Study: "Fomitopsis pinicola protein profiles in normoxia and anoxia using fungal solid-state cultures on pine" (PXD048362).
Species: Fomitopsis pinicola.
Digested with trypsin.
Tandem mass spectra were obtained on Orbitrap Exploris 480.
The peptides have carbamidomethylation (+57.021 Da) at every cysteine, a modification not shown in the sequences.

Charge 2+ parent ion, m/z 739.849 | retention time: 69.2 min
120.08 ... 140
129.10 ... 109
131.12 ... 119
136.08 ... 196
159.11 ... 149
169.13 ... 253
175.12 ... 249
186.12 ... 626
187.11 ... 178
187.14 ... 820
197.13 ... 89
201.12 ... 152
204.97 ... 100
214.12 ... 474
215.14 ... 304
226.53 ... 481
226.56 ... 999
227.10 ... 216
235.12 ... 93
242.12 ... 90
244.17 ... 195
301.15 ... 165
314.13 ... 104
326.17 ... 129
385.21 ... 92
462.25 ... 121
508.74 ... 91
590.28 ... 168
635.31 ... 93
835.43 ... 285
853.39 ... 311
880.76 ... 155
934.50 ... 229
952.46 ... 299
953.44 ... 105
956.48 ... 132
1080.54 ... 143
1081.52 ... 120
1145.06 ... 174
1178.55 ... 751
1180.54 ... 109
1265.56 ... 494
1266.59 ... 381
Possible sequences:
* NVSPEVFEDTWR	99%
Elemental formula: C66H95N17O22 | Theoretical neutral mass: 1477.6838 Da | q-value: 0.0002 | Measured neutral mass: 1477.683 Da
Interpreted peaks: 175.12 = y1 +R, 462.25 = y3 +TW, 853.39 = y6 +FED, 952.46 = y7 +V, 1178.55 = y9 +PE, 214.12 = b2 +NV, 301.15 = b3 +S, 186.12 = a2, 314.13 = SPE internal, 326.17 = PEV internal, 120.08 = Imm-F